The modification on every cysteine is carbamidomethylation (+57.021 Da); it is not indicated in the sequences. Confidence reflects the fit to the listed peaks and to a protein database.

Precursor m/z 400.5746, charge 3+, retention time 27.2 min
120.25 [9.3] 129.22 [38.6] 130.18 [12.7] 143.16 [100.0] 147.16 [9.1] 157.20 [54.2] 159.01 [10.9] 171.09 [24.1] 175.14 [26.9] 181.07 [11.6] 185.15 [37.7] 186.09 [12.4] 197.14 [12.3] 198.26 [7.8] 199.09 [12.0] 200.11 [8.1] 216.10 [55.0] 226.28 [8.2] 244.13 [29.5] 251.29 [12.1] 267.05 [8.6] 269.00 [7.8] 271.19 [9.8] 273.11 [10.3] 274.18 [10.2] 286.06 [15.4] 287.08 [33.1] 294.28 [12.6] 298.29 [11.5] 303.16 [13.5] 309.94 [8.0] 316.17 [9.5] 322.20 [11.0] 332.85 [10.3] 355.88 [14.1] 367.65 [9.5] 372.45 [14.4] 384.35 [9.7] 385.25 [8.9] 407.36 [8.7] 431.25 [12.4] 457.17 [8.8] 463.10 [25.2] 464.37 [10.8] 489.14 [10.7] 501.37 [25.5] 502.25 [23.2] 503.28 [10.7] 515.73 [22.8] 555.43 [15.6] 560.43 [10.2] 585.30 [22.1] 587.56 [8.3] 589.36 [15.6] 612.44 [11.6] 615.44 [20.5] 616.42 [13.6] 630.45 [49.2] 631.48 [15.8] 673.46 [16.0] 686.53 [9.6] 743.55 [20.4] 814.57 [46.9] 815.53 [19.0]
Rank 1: AVSQAIEVVRK - confident, 99%
Modifications: none
Formula: C52H94N16O16
Error: -1.2 ppm
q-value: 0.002
Source protein: Protein translocase subunit SecD (secD, A0A1S1P3C0)
Neutral mass: 1198.702 Da
Order not shown by the fragments: A1-V2, S3-Q4
Annotated peaks:
129.22,y1-H2O
143.16,a2
147.16,y1
171.09,b2
303.16,y2
372.45,y6++
384.35,y3-H2O
501.37,y4
630.45,y5
631.48,y5 13C
743.55,y6
814.57,y7
815.53,y7 13C

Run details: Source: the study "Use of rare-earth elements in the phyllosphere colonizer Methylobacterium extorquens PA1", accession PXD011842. Sampled organism(s): Methylorubrum extorquens PA1. Experimental condition: strain: PA1; material: bacterial cells. Protein digestion was performed with trypsin. Tandem mass spectra were obtained on Orbitrap Fusion by means of HCD fragmentation. Fragments were measured at unit resolution, so match them within 0.5 m/z.